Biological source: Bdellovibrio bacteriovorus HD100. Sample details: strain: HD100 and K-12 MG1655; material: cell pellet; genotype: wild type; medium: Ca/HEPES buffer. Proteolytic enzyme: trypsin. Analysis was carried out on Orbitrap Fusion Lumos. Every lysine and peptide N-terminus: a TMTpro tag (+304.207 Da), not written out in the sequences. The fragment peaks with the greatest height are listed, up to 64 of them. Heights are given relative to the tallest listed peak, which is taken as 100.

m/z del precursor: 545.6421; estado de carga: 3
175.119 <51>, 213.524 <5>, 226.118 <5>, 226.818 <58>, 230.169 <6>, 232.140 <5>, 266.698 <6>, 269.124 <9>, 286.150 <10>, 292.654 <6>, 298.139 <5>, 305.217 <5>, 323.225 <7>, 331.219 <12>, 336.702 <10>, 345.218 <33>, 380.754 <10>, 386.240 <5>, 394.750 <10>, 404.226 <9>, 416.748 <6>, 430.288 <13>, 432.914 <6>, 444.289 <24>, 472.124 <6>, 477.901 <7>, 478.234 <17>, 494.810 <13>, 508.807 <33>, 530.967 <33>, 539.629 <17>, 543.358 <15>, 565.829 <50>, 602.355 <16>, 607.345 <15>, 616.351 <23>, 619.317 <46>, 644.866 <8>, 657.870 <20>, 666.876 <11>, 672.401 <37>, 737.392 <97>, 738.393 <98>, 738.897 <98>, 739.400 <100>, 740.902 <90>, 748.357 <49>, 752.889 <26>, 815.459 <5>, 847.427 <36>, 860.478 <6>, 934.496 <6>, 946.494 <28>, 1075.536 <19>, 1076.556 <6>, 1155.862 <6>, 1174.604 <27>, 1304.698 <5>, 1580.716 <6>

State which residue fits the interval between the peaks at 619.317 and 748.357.
The interval measures 129.040 and matches glutamate (E), residue mass 129.043.

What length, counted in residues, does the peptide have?
11 residues.

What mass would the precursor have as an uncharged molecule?
1633.904 Da, the result of (m/z minus 1.00728) times 3.

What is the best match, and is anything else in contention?
RVEVVENTTQR, probability 99%

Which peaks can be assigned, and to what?
y(1) (175.119) | b(7)++ (565.829) | y(6) (748.357) | y(5) (619.317) | b(3)-NH3 (672.401) | y(7) (847.427) | b(3)++ (345.218) | b(6)++ (508.807) | y(8) (946.494) | y(10) (1174.604) | b(5)++ (444.289) | b(8)++ (616.351) | b(9)-H2O++ (657.870) | y(9) (1075.536) | b(2)-NH3 (543.358) | b(8)-H2O++ (607.345) | b(9)++ (666.876) | b(4)++ (394.750) | y(2)-NH3 (286.150) | b(3)-NH3++ (336.702) | y(3) (404.226) | tag ion (305.217) | b(4)-NH3++ (386.240)

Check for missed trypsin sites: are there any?
1 left uncut: after R1.

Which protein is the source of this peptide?
histidine kinase (Bd1571, Q6MMQ5), residues 677 to 687.

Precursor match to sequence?
The computed m/z is 545.6430; the error is therefore -1.7 ppm.